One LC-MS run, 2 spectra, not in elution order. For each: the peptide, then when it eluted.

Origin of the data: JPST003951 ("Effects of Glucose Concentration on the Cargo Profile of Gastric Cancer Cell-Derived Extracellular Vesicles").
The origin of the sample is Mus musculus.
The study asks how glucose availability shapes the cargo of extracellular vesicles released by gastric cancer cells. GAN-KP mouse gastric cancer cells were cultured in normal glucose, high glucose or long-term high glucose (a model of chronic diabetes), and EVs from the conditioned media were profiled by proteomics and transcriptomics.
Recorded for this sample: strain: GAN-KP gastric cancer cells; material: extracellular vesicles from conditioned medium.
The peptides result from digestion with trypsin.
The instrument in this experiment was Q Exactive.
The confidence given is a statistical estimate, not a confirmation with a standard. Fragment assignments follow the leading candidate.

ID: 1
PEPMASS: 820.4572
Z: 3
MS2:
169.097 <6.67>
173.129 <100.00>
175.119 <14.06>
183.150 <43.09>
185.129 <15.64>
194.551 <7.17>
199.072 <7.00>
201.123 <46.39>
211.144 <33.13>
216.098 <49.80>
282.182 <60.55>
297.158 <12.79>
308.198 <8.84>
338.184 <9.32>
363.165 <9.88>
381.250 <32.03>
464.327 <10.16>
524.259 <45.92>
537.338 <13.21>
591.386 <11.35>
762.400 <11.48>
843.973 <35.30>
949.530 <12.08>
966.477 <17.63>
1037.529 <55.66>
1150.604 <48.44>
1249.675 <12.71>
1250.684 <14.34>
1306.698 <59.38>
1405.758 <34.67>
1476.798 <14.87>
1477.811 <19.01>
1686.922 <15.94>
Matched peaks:
y1+ 175.119
y2+ 338.184
y6+ 762.400
y8+ 966.477
y9+ 1037.529
y10+ 1150.604
y11+ 1249.675
y12+ 1306.698
y13+ 1405.758
y14+ 1476.798
y16+ 1686.922
y16++ 843.973
b2+ 201.123
a2+ 173.129
internal PL-CO 183.150
internal LA 185.129
internal PL 211.144
internal SQ 216.098
internal PLA 282.182
internal PLP 308.198
internal SQF 363.165
internal PLAV 381.250
internal PLAVGV 537.338
internal PLPLAV 591.386
y11+ M+1 1250.684
y14+ M+1 1477.811
Possible sequences: {"TVSQFPLPLAVGVIAFGSSHLYR": "firm"}
RT (min): 76.6

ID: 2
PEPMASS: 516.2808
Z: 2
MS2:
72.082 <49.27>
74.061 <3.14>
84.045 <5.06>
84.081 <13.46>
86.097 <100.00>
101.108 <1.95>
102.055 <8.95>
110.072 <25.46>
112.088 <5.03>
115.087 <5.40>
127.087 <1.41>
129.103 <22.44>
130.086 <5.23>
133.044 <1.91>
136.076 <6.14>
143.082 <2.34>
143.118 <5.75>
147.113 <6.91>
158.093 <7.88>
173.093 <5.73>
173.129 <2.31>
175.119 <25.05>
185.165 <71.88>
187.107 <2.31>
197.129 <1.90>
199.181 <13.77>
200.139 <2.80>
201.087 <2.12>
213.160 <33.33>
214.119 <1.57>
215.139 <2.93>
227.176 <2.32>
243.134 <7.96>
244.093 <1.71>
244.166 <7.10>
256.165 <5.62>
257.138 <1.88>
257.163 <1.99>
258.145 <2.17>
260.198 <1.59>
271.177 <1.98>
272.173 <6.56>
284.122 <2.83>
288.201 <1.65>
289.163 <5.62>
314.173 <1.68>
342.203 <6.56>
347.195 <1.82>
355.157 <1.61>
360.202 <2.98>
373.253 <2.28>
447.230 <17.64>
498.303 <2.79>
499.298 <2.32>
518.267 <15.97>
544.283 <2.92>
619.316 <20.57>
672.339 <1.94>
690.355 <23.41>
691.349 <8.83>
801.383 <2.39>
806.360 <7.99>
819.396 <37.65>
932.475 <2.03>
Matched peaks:
y1+ 175.119
y3+ 289.163
y4+ 360.202
y5+ 447.230
y6+ 518.267
y7+ 619.316
y8+ 690.355
y9+ 819.396
y10+ 932.475
b2+ 213.160
b3+ 342.203
y1-NH3+ 158.093
y8-H2O+ 672.339
y9-H2O+ 801.383
a2+ 185.165
internal AT 173.093
internal EA 201.087
internal LE-CO 215.139
internal LE 243.134
internal LEA 314.173
V immonium 72.082
T immonium 74.061
E-H2O immonium 84.045
L/I immonium 86.097
E immonium 102.055
R-NH3 immonium 112.088
Possible sequences: {"VLEATASAGGR": "firm"}
RT (min): 9.2